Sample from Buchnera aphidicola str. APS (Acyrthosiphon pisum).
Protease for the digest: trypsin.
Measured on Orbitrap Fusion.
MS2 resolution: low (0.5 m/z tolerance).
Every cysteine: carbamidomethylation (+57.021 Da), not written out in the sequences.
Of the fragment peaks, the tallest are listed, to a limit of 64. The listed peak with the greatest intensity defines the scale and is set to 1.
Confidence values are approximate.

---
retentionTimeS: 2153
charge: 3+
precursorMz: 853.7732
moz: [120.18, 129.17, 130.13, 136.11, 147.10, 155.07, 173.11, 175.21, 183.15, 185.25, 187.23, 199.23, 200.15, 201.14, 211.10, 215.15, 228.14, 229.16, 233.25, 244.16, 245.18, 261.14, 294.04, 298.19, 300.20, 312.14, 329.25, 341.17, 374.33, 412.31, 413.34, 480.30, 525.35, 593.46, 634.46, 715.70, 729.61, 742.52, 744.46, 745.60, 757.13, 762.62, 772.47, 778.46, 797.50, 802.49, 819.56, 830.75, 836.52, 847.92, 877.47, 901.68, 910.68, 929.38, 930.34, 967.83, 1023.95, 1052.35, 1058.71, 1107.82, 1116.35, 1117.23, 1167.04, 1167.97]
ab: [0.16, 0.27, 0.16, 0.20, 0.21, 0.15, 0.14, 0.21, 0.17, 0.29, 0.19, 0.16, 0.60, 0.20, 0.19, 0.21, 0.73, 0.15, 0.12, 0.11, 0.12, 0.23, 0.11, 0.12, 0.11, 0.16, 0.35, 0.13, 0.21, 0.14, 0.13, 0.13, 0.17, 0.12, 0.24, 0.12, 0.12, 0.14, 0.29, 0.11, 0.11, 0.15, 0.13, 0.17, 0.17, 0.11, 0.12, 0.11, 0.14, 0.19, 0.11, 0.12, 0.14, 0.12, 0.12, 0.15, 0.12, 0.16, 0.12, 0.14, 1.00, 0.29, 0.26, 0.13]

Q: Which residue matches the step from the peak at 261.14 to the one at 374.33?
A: Gap 113.19: leucine or isoleucine (L/I), residue mass 113.08.

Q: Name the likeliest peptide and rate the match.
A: NLTPSLNILSDNNASKDQPYINK
Confidence: 99%
Other possibilities: n/a

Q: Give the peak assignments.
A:
147.10: y1+
261.14: y2+
374.33: y3+
634.46: y5+
877.47: y7+
797.50: y14++
910.68: y16++
967.83: y17++
1116.35: y20++
228.14: b2+
329.25: b3+
129.17: y1-H2O+
244.16: y2-NH3+
211.10: b2-NH3+
312.14: b3-NH3+
836.52: b8-NH3+
200.15: a2+
744.46: y6-H2O+ or y20+++
847.92: precursor-H2O+++
136.11: Y immonium

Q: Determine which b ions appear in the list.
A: b2 and b3.

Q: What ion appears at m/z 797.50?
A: m/z: 797.50 | Ion: y14++ | Description: the last 14 residues (SDNNASKDQPYINK), charge 2+